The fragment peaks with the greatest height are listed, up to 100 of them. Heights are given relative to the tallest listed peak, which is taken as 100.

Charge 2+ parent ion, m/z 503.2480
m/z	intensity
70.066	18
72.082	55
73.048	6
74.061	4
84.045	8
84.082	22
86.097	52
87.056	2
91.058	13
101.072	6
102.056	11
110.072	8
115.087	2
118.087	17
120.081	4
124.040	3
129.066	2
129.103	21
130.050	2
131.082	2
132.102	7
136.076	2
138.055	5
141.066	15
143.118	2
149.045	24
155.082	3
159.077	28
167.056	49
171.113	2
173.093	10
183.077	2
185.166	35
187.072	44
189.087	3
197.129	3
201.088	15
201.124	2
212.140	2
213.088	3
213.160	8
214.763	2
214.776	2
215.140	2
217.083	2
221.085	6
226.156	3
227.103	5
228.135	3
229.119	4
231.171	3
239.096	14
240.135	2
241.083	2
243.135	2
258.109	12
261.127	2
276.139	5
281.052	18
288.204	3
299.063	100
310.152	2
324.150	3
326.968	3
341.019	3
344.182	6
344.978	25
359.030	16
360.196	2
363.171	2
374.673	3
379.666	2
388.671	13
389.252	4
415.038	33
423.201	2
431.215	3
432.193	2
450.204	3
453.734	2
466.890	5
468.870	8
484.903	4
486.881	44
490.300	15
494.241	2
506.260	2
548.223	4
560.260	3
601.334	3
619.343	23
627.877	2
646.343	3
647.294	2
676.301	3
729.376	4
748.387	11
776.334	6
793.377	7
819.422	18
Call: GEAEETTRL
Confidence: 99%
PTMs: none; Formula: C40H68N12O18; Intensity explained: 24%; Bond coverage: 7 of 8; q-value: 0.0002; Taxon: Homo sapiens; Measured neutral mass: 1004.481 Da; Residues the ladder does not order: G1-E2
Annotation: 132.102 is y1; 288.204 is y2; 389.252 is y3; 490.300 is y4; 619.343 is y5; 748.387 is y6; 819.422 is y7; 187.072 is b2; 258.109 is b3; 601.334 is y5-H2O; 159.077 is a2; 494.241 is p-H2O(2+); 74.061 is immonium T; 84.045 is immonium E-H2O; 86.097 is immonium L/I; 102.056 is immonium E

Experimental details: Species sampled: Homo sapiens. Prep note: protease digestion skipped. How were the spectra acquired? On Q Exactive HF, using HCD.